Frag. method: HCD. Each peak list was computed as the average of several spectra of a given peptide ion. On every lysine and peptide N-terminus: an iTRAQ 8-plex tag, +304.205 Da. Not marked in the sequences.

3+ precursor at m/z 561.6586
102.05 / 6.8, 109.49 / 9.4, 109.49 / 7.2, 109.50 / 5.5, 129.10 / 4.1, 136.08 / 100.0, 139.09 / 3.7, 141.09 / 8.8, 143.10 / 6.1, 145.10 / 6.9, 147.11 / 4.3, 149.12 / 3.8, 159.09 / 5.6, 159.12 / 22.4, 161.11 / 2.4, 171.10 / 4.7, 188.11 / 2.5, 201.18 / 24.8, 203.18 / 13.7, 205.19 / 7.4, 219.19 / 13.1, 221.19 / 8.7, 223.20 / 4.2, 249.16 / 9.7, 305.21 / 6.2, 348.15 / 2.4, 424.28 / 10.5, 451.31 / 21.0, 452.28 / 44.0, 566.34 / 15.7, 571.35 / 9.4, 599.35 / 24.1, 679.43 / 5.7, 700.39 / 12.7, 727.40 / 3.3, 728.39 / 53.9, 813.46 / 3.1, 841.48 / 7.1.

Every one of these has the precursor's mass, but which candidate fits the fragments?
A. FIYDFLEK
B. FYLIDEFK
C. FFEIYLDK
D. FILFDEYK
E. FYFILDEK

C
Count of matched b and y ions: 2 for A, 2 for B, 7 for C, 2 for D and 2 for E.

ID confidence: high
Interpreted peaks:
- y1, 451.31
- y2, 566.34
- y3, 679.43
- b1, 452.28
- b2, 599.35
- b3, 728.39
- b4, 841.48
- a1, 424.28
- a2, 571.35
- a3, 700.39
- immonium E, 102.05
- immonium Y, 136.08
- intact tag, 305.21